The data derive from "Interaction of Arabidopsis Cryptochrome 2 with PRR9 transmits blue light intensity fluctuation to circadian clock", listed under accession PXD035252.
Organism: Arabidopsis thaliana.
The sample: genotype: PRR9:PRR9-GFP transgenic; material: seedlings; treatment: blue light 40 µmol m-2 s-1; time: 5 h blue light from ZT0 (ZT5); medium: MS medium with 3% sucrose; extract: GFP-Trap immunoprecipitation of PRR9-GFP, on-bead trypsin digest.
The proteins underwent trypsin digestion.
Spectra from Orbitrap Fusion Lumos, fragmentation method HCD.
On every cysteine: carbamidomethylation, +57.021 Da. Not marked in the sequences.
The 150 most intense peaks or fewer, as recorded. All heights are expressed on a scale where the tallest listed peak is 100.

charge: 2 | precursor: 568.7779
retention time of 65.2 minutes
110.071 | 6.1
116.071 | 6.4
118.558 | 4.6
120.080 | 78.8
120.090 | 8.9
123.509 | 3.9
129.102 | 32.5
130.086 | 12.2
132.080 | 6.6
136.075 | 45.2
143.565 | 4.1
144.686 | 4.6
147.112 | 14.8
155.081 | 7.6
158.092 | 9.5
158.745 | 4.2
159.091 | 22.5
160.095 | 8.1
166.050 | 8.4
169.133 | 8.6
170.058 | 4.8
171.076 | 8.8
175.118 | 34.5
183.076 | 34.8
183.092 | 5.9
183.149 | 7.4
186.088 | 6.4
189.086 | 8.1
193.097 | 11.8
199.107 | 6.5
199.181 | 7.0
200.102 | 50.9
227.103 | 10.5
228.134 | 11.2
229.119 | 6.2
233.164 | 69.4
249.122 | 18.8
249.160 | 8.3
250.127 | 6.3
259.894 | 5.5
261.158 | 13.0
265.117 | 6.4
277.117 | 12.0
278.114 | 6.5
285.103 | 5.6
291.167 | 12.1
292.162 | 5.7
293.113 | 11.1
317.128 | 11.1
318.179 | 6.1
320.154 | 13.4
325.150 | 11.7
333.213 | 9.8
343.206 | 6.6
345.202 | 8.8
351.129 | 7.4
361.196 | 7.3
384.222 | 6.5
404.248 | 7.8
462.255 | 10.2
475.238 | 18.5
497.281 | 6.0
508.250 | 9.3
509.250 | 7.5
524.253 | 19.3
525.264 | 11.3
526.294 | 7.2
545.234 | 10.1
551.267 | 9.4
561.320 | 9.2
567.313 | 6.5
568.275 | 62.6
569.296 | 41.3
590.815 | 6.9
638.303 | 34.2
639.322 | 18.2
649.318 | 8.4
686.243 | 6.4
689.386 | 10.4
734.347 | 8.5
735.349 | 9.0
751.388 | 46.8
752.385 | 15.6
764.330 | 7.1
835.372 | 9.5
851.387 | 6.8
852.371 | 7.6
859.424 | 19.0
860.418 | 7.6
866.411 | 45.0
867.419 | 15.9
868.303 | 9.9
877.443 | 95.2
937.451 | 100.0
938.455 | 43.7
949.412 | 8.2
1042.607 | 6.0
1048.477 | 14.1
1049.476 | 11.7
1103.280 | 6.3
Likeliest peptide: AQADLYNWR (confidence 99%)
Mods: none | Calculated mass: 1135.5411 Da | Precursor mass error: +0.2 ppm | Backbone bonds with an ion: 7 of 8 | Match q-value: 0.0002 | Order not shown by the fragments: A1-Q2
Peak annotations:
| m/z | ion |
|---|---|
| 175.118 | y(1) +R |
| 361.196 | y(2) +W |
| 475.238 | y(3) +N |
| 638.303 | y(4) +Y |
| 751.388 | y(5) +L |
| 866.411 | y(6) +D |
| 937.451 | y(7) +A |
| 200.102 | b(2) +AQ |
| 158.092 | y(1)-NH3 |
| 1048.477 | y(8)-NH3 |
| 524.253 | y(8)-H2O++ |
| 183.076 | b(2)-NH3 |
| 136.075 | Imm-Y |
| 159.091 | Imm-W |
| 752.385 | y(5) M+1 |
| 867.419 | y(6) M+1 |
| 938.455 | y(7) M+1 |
| 1049.476 | y(8)-NH3 M+1 |
Another precursor seems to contribute: FIGMQVEVSK (2+, m/z 569.30): y(1) 147.112, b(2) 261.158, b(3) 318.179, y(3) 333.213, y(4) 462.255, y(5) 561.320, y(8) 877.443